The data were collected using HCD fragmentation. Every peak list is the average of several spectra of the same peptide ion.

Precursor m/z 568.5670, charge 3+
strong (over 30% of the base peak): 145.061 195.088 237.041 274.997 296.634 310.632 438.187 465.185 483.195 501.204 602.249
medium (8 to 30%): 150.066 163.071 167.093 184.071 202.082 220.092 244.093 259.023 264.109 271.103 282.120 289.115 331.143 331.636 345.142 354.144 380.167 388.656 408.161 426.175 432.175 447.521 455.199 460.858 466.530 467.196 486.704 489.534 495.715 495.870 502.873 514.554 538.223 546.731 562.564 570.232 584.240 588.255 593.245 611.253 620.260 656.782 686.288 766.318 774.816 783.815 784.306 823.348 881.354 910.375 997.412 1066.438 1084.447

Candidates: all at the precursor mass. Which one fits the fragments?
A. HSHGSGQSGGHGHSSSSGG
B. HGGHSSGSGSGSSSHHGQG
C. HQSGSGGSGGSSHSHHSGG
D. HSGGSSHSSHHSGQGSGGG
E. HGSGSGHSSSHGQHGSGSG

Candidate E.

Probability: 99%
Explained peaks:
* 145.061 = y2-H2O
* 163.071 = y2
* 167.093 = a2
* 195.088 = b2
* 202.082 = y3-H2O
* 220.092 = y3
* 264.109 = b3-H2O
* 282.120 = b3
* 289.115 = y4-H2O
* 310.632 = b7++
* 345.142 = b8-H2O++
* 354.144 = b8++
* 380.167 = internal GQHG
* 388.656 = b9-H2O++
* 408.161 = b5-H2O
* 426.175 = b5
* 432.175 = b10-H2O++
* 455.199 = a6
* 465.185 = b6-H2O
* 483.195 = b6
* 501.204 = y6
* 538.223 = b12++
* 562.564 = p-H2O+++
* 593.245 = b13-H2O++
* 602.249 = b13++
* 611.253 = y13++
* 620.260 = b7
* 686.288 = y8
* 774.816 = y18-H2O++
* 783.815 = y18++
* 784.306 = y18++ M+1
* 823.348 = y9
* 881.354 = b10
* 910.375 = y10
* 997.412 = y11
* 1066.438 = y12-H2O
* 1084.447 = y12